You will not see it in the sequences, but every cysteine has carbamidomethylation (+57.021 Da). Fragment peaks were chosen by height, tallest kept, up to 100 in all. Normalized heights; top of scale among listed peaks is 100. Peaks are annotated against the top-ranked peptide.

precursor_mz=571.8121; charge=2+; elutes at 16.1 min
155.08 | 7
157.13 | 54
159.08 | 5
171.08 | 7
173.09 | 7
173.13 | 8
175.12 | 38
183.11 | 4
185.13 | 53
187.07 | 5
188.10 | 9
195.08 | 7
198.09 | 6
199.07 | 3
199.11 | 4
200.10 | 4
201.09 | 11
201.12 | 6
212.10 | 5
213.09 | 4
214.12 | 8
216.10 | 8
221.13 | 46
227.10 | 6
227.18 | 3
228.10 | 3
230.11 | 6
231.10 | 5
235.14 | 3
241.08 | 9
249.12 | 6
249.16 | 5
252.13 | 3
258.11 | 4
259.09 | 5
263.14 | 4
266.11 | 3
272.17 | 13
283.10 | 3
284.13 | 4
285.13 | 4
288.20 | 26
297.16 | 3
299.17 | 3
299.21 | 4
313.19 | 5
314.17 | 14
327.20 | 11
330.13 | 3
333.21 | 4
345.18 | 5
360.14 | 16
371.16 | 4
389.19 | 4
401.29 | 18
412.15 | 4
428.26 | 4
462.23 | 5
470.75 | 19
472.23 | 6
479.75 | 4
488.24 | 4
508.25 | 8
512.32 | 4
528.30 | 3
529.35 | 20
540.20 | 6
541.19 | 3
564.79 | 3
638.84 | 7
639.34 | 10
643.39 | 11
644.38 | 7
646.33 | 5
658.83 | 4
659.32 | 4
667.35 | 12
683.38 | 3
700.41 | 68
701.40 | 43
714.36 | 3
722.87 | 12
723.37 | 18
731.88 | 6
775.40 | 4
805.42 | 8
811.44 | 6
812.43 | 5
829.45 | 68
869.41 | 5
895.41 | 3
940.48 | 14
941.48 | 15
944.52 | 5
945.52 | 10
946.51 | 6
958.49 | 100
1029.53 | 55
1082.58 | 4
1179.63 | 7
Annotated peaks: 175.12 y1; 288.20 y2; 401.29 y3; 644.38 y5; 958.49 y8; 479.75 y8²⁺; 1029.53 y9; 185.13 b2; 313.19 b3; 512.32 y4-H2O; 683.38 y6-H2O; 812.43 y7-H2O; 940.48 y8-H2O; 470.75 y8-H2O²⁺; 157.13 a2; 159.08 int(EG-CO); 187.07 int(EG); 200.10 int(AQ); 227.18 int(II); 230.11 int(QE-CO); 258.11 int(QE); 941.48 y8-H2O+i
Putative IDs: {"LAQEGNEIIR": "99%"}
Chemical formula: C48H83N15O17 | Calculated monoisotopic mass: 1141.6091 Da | Share of listed intensity explained: 39% | Peptide ends: one end was not made by the enzyme | Residues the ladder does not order: E4-G5, N6-E7

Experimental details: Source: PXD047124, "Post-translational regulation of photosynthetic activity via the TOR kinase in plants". The sample comes from Nicotiana benthamiana. Peptides were generated by digestion with trypsin. Instrument: Q Exactive, HCD.